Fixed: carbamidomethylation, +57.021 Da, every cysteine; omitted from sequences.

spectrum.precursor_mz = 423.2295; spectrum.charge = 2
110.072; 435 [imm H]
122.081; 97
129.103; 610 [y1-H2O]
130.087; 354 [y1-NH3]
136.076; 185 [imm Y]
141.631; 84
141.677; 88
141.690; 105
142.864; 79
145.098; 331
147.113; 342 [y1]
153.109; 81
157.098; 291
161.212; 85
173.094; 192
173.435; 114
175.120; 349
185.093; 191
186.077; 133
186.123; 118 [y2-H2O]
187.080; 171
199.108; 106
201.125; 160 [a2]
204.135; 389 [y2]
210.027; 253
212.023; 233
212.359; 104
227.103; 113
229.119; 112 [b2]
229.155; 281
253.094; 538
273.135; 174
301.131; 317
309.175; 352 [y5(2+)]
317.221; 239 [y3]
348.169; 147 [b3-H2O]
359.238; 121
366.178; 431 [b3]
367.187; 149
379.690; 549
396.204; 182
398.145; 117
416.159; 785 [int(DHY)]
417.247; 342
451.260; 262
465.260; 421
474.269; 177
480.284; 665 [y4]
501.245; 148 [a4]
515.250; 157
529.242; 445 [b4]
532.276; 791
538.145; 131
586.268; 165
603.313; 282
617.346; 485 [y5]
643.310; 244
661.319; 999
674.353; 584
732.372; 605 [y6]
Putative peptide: IDHYLGK [confident]
PTMs: none
Calculated monoisotopic mass: 844.4443 Da
Error: +0.2 ppm
Intensity explained: 41%
Bonds covered: 6 of 6
Taxon: Homo sapiens
Neutral mass: 844.444 Da

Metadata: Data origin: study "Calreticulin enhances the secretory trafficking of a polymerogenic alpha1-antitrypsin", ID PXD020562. organism=Homo sapiens. Experimental condition: strain: Huh7.5; material: hepatoma cells; treatment: transfected with eYFP-ATZ; extract: GFP-Trap pull-down of eYFP-ATZ. enzyme=trypsin. Method used for fragmentation: HCD.